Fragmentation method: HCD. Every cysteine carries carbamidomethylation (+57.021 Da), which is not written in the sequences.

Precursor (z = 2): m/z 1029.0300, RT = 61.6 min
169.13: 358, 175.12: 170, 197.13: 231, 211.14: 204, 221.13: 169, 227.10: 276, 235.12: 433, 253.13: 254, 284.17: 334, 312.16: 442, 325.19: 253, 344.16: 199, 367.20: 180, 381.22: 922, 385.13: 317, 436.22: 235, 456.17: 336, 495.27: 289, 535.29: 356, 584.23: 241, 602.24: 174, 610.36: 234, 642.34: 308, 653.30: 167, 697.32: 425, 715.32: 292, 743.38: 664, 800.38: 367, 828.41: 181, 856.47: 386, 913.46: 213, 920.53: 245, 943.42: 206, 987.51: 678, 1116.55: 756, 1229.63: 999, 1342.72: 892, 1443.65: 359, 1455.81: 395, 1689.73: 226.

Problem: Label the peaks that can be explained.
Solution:
284.17  y2 +HK
381.22  y3 +P
495.27  y4 +N
642.34  y5 +F
743.38  y6 +T
856.47  y7 +L
987.51  y8 +M
1116.55  y9 +E
1229.63  y10 +L
1342.72  y11 +L
1455.81  y12 +L
602.24  b6
715.32  b7 +L
828.41  b8 +L
385.13  b4-H2O
456.17  b5-H2O
584.23  b6-H2O
697.32  b7-H2O
235.12  int(PH)
344.16  int(SGAQ)

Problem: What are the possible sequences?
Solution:
* EESGAQLLLEMLTFNPHK - 0.90